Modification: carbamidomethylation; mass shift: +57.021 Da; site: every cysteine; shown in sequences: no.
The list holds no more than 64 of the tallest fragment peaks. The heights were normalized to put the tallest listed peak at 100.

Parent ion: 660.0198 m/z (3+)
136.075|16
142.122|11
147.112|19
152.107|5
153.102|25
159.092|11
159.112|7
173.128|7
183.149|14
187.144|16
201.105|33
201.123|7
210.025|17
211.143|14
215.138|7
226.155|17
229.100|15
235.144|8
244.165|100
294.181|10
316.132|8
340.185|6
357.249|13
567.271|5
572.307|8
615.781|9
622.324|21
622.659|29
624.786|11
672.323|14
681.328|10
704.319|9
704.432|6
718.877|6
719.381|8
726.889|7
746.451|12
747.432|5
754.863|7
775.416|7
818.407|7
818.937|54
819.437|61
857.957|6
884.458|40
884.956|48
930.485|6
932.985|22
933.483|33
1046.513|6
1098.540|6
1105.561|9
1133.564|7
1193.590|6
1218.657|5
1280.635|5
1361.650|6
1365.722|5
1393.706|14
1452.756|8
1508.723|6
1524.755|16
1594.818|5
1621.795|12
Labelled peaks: 147.112 is y1 +K | 244.165 is y2 +P | 357.249 is y3 +L | 704.432 is y6 +SLF | 718.877 is y12^2 | 775.416 is y13^2 +L | 818.937 is y14^2 +S | 884.458 is y15^2 +M | 932.985 is y16^2 +P | 622.324 is y16^3 | 211.143 is b2 +IP | 1361.650 is b12 | 681.328 is b12^2 | 1621.795 is b14 +LF | 226.155 is y2-18 | 672.323 is b12-18^2 | 183.149 is a2 | 316.132 is internal PMS | 622.659 is y16^3+i | 719.381 is y12^2+i | 819.437 is y14^2+i | 884.956 is y15^2+i | 933.483 is y16^2+i
Proposed sequence: IPMSLGRDEQFSLFLPK [confident]
PTMs: none
Formula: C91H144N22O25S
Calculated mass: 1977.0394 Da
Precursor mass error: -0.9 ppm
Intensity explained: 59%
Bonds covered: 10 of 16
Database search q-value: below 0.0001
Source protein: Phenoloxidase 2 (PPO2, Q9V521)
Protein positions: 71-87
Organism: Drosophila melanogaster
Stretches of unproven order: G6-F11, L13-F14

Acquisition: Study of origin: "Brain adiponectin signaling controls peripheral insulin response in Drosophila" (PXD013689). Organism: Drosophila melanogaster. Conditions of this sample: material: whole larvae lysate; extract: anti-Myc immunoprecipitation. The proteins had been digested by trypsin. Instrument used: Q Exactive.